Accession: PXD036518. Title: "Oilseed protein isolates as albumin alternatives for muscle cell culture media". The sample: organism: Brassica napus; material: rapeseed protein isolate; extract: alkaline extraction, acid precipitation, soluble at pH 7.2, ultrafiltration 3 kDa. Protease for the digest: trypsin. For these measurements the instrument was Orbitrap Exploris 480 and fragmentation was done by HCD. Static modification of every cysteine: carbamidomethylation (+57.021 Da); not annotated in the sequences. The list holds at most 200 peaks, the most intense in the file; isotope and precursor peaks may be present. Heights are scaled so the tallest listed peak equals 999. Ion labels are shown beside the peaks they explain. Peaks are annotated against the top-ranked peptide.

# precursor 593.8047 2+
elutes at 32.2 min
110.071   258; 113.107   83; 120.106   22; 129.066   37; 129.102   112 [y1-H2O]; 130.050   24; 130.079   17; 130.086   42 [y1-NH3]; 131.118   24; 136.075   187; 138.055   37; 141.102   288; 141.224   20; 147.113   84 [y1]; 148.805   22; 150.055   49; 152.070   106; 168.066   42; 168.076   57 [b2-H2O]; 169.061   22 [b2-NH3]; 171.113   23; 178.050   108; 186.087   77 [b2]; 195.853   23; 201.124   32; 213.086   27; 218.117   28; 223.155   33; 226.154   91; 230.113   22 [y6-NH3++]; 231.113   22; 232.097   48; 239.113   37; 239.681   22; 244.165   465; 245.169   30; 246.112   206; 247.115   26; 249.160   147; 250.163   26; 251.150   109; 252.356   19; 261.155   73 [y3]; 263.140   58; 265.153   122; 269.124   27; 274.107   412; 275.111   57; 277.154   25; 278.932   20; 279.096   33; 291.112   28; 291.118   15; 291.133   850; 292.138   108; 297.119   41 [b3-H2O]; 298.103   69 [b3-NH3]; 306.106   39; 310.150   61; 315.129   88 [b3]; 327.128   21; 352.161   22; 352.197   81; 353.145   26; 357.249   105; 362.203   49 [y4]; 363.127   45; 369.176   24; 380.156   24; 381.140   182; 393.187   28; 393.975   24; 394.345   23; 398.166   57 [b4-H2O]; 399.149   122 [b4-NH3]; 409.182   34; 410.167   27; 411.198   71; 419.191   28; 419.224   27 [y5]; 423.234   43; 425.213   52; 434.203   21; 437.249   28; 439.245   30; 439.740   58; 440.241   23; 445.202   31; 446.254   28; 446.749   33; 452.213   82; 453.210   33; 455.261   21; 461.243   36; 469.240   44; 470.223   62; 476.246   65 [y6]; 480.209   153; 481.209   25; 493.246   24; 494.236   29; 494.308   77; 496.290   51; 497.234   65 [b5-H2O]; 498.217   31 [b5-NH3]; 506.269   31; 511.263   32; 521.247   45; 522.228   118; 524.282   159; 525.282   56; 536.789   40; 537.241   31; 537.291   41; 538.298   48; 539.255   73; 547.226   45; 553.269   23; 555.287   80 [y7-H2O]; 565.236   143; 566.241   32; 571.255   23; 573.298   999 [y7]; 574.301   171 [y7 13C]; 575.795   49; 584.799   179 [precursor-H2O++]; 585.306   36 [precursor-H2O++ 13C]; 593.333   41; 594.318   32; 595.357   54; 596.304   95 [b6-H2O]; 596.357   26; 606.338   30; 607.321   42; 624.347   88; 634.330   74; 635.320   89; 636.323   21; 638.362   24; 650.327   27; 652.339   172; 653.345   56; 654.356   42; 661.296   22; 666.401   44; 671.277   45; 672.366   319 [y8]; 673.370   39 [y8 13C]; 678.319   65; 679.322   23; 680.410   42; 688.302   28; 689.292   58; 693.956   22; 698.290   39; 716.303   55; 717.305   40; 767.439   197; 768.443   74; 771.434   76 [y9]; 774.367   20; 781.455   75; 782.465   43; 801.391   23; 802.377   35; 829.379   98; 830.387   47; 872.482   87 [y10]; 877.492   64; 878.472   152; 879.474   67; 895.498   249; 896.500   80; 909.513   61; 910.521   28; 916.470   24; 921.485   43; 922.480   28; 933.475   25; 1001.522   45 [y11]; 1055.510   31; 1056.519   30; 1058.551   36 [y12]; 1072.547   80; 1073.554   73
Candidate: QGETVVPGGTGGK [confident, 99%]
Modified residues: none
Chemical formula: C49H83N15O19
Backbone bonds with an ion: 11 of 12
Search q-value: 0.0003
Observed mass: 1185.595 Da
Order taken from the database: none